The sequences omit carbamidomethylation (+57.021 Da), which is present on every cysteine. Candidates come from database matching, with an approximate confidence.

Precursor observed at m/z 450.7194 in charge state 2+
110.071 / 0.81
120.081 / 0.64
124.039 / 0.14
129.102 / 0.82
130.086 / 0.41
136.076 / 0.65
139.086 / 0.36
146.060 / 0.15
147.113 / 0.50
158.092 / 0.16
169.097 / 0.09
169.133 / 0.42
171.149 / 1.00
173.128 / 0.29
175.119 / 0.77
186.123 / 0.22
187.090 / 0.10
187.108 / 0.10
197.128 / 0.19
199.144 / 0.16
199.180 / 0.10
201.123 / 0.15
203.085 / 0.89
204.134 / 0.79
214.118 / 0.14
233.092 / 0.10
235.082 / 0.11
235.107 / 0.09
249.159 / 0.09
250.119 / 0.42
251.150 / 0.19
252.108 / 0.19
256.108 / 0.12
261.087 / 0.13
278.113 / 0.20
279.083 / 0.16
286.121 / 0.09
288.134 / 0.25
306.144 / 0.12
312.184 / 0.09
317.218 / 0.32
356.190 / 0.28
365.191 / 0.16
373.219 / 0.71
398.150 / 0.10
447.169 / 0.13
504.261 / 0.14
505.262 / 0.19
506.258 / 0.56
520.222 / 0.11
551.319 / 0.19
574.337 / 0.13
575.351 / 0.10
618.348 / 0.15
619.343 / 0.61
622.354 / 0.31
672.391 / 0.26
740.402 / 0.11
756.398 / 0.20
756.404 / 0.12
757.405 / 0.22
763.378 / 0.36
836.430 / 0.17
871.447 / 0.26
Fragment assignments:
129.102,y1-H2O
204.134,y2
120.081,imm(F)
147.113,y1
130.086,y1-NH3
317.218,y3
622.354,y6
186.123,y2-H2O
551.319,y5
279.083,b2
520.222,b5-CH4SO
187.108,y2-NH3
286.121,b3-CH4SO
Leading candidate: M[Oxidation]MASFIGK, 65% / MM[Oxidation]ASFIGK, 35%
Precursor neutral mass: 899.424 Da

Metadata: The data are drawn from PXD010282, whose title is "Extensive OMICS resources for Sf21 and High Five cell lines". Organisms in this study: Spodoptera frugiperda and Trichoplusia ni. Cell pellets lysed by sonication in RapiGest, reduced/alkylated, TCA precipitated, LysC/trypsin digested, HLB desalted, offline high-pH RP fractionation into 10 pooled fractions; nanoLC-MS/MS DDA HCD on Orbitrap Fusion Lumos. Experimental condition: strain: Sf21; material: cells; extract: tryptic peptides, high pH reversed-phase prefractionated; method: MaxQuant Andromeda peak list, HCD FTMS. For digestion, trypsin was used. The peak lists were processed by MaxQuant, which moves fragments of known charge to their 1+ m/z.